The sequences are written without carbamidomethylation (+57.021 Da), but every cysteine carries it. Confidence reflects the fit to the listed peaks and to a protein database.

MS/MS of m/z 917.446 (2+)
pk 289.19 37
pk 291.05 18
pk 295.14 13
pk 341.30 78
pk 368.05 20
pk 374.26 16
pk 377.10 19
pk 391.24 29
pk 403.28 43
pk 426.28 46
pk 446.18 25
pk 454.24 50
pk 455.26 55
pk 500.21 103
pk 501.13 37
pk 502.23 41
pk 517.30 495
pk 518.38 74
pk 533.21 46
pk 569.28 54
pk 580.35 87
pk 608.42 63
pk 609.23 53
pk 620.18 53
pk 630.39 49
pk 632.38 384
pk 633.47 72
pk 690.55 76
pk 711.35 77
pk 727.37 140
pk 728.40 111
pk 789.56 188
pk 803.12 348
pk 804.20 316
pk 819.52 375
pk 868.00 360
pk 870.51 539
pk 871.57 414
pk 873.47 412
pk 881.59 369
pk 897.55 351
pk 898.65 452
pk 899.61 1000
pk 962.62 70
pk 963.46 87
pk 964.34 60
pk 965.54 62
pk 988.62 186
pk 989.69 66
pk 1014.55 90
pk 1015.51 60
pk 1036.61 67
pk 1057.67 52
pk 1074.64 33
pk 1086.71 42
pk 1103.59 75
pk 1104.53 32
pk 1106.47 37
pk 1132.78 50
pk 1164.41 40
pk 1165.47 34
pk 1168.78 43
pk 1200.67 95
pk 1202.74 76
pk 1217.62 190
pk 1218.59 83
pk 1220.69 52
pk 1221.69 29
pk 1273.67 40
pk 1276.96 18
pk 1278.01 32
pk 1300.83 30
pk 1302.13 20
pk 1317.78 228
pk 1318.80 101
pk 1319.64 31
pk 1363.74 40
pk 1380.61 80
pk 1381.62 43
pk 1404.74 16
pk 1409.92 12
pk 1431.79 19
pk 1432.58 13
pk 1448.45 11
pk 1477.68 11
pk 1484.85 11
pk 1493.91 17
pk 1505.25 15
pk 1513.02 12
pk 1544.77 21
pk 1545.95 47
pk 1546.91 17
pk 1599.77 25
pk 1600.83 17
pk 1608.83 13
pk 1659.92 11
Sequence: LLNLYNDNNKN[Deamidated]NNNR
Confidence in the match: probable
Close rivals: -
Modified residues: deamidation on N11
Chemical formula: C75H120N26O28
Explained intensity: 28%
Taxon: Saccharomyces cerevisiae
Fragment matches:
289.19 → y2
341.30 → b3
403.28 → y3
454.24 → b4
500.21 → y4-NH3
501.13 → y4-NH3 iso1
517.30 → y4
518.38 → y4 iso1
632.38 → y5
633.47 → y5 iso1
988.62 → y8
989.69 → y8 iso1
1057.67 → b9-NH3
1074.64 → b9
1103.59 → y9
1104.53 → y9 iso1
1200.67 → y10-NH3
1202.74 → b10
1217.62 → y10
1218.59 → y10 iso1
1300.83 → b11-NH3
1317.78 → b11
1318.80 → b11 iso1
1363.74 → y11-NH3
1380.61 → y11
1381.62 → y11 iso1
1431.79 → b12
1545.95 → b13
1546.91 → b13 iso1
1659.92 → b14

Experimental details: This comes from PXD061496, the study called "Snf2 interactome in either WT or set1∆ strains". Sampled organism(s): Saccharomyces cerevisiae. Sample details: material: Snf2-GFP affinity purification; extract: GFP nanobody pull-down, in-gel trypsin digest. Digestion of the proteins employed trypsin. Mass spectrometer: Orbitrap Fusion. MS2 resolution: low (0.5 m/z tolerance).